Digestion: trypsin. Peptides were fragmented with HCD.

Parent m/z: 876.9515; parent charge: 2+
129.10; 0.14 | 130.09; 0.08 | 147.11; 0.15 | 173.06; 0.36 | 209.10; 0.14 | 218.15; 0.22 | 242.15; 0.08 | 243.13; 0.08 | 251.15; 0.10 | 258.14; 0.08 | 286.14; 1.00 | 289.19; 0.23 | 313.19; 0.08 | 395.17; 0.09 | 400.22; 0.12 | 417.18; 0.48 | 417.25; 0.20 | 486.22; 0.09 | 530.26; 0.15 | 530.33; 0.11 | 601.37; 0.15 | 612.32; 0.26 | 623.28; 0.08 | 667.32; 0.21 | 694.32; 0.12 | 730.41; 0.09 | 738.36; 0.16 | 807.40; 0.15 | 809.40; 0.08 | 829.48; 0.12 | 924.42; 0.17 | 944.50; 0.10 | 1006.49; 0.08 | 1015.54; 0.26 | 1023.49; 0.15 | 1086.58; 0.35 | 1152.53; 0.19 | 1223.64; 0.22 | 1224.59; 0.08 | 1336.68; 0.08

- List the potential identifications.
  (carb)-ELMLHAADVEALQAAK [almost certain]

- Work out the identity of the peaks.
  129.10: y1-H2O; 130.09: y1-NH3; 147.11: y1; 173.06: b1; 209.10: int(HA); 218.15: y2; 242.15: int(LQ); 251.15: int(LH); 258.14: a2; 286.14: b2; 289.19: y3; 313.19: int(ALQ); 395.17: int(HAAD); 400.22: y4-NH3; 417.18: b3; 417.25: y4; 530.26: b4; 530.33: y5; 601.37: y6; 612.32: y12²⁺; 667.32: b5; 730.41: y7; 738.36: b6; 809.40: b7; 829.48: y8; 924.42: b8; 944.50: y9; 1015.54: y10; 1023.49: b9; 1086.58: y11; 1152.53: b10; 1223.64: y12

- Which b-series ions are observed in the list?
  b1, b2, b3, b4, b5, b6, b7, b8, b9 and b10.

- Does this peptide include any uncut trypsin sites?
  No.